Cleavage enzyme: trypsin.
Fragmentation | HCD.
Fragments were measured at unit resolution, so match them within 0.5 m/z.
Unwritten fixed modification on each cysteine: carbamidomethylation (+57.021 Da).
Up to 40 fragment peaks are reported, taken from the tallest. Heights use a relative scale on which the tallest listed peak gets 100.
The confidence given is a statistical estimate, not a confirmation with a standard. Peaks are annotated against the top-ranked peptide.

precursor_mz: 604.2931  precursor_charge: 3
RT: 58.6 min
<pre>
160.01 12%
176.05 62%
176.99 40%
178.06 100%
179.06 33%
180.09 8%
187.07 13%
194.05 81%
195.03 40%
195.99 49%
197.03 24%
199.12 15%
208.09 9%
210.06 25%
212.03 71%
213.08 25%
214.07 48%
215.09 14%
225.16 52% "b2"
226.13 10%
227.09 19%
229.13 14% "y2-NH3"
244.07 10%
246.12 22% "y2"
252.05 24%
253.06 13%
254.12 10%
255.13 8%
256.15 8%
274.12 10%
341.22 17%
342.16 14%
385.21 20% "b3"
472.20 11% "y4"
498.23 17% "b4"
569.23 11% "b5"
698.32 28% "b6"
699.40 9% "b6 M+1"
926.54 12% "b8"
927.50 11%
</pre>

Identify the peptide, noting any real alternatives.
{"SHCIAEIDKDAVPENL": "99%"}

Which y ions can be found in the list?
y2 and y4.

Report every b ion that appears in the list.
b2, b3, b4, b5, b6 and b8.

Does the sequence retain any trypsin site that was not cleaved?
Count: 1. Location: after K9.